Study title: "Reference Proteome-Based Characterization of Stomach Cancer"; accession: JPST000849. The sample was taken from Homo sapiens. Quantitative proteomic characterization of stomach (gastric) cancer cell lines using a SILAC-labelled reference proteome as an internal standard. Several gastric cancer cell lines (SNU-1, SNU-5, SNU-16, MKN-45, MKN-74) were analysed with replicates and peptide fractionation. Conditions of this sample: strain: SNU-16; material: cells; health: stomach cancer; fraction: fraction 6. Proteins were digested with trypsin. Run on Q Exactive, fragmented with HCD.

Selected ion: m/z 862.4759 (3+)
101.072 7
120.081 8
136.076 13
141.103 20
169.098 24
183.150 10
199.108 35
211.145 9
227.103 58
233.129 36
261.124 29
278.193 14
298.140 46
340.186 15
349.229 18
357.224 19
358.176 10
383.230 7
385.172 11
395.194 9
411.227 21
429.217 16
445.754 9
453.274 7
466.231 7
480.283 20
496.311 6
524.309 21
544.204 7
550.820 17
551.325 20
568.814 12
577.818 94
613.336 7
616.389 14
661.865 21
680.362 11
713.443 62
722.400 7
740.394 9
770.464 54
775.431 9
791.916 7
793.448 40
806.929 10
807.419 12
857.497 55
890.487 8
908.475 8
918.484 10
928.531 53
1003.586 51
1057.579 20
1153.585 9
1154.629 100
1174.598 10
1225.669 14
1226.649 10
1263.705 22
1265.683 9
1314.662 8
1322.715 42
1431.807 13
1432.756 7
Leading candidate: LPELAPTAPLPYPAPEASGPPAVAPR(+6.02)
Reliability: 98%
Precursor mass error: +2.4 ppm; Explained intensity: 86%; Bonds covered: 17 of 25; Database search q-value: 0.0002; Protein match: Vacuolar protein sorting-associated protein 37B (VPS37B, Q9H9H4); Protein's organism: Homo sapiens; Observed mass: 2584.406 Da
Explained peaks:
101.072 7 (none)
120.081 8 (none)
136.076 13 (imm(Y))
141.103 20 (internal AP-CO)
169.098 24 (internal AP)
183.150 10 (a2)
199.108 35 (internal PT)
211.145 9 (b2)
227.103 58 (internal PE)
233.129 36 (internal PY-CO)
261.124 29 (internal PY)
278.193 14 (y2)
298.140 46 (internal APE)
340.186 15 (b3)
349.229 18 (y3)
357.224 19 (y7 2+)
358.176 10 (internal PYP)
383.230 7 (internal LAPT)
385.172 11 (internal PEAS)
395.194 9 (internal PAPE)
411.227 21 (internal PELA)
429.217 16 (internal PYPA)
445.754 9 (none)
453.274 7 (b4)
466.231 7 (internal PAPEA)
480.283 20 (internal PTAPL)
496.311 6 (a5)
524.309 21 (b5)
544.204 7 (none)
550.820 17 (none)
551.325 20 (none)
568.814 12 (y12-H2O 2+)
577.818 94 (y12 2+)
613.336 7 (y13 2+)
616.389 14 (y6)
661.865 21 (y14 2+)
680.362 11 (none)
713.443 62 (y7)
722.400 7 (none)
740.394 9 (none)
770.464 54 (y8)
775.431 9 (b8-H2O)
791.916 7 (y16 2+)
793.448 40 (b8)
806.929 10 (none)
807.419 12 (none)
857.497 55 (y9)
890.487 8 (none)
908.475 8 (none)
918.484 10 (none)
928.531 53 (y10)
1003.586 51 (b10)
1057.579 20 (y11)
1153.585 9 (none)
1154.629 100 (y12)
1174.598 10 (none)
1225.669 14 (y13)
1226.649 10 (none)
1263.705 22 (b12)
1265.683 9 (none)
1314.662 8 (none)
1322.715 42 (y14)
1431.807 13 (b14)
1432.756 7 (none)